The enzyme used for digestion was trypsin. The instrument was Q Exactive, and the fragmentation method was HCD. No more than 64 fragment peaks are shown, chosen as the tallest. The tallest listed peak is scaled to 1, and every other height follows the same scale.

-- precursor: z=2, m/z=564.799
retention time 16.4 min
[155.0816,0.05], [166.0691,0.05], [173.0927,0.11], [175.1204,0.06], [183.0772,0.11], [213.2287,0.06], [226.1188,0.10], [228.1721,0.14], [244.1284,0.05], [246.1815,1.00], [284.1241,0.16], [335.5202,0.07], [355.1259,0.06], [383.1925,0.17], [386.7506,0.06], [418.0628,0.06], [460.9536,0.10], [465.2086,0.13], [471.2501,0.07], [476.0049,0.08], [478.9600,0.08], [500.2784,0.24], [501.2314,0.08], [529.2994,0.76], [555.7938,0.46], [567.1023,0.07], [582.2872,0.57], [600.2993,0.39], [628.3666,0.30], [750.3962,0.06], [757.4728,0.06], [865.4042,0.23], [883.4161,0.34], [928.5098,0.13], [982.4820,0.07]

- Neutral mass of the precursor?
  Computed: 1127.583 Da. Method: (m/z − 1.00728) × 2.

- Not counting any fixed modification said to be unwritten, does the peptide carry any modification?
  No, nothing to report.

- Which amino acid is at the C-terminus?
  Lysine (K)

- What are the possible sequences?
  EAGDKVPADVK (99%)

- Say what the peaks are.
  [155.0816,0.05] [unknown], [166.0691,0.05] [unknown], [173.0927,0.11] [a2], [175.1204,0.06] [unknown], [183.0772,0.11] [b2-H2O], [213.2287,0.06] [unknown], [226.1188,0.10] [unknown], [228.1721,0.14] [y2-H2O], [244.1284,0.05] [DK internal], [246.1815,1.00] [y2], [284.1241,0.16] [PAD internal], [335.5202,0.07] [unknown], [355.1259,0.06] [b4-H2O], [383.1925,0.17] [VPAD internal], [386.7506,0.06] [unknown], [418.0628,0.06] [unknown], [460.9536,0.10] [unknown], [465.2086,0.13] [unknown], [471.2501,0.07] [unknown], [476.0049,0.08] [unknown], [478.9600,0.08] [unknown], [500.2784,0.24] [y10^2], [501.2314,0.08] [b5], [529.2994,0.76] [y5], [555.7938,0.46] [p-H2O^2], [567.1023,0.07] [unknown], [582.2872,0.57] [b6-H2O], [600.2993,0.39] [b6], [628.3666,0.30] [y6], [750.3962,0.06] [unknown], [757.4728,0.06] [unknown], [865.4042,0.23] [b9-H2O], [883.4161,0.34] [b9], [928.5098,0.13] [y9], [982.4820,0.07] [b10]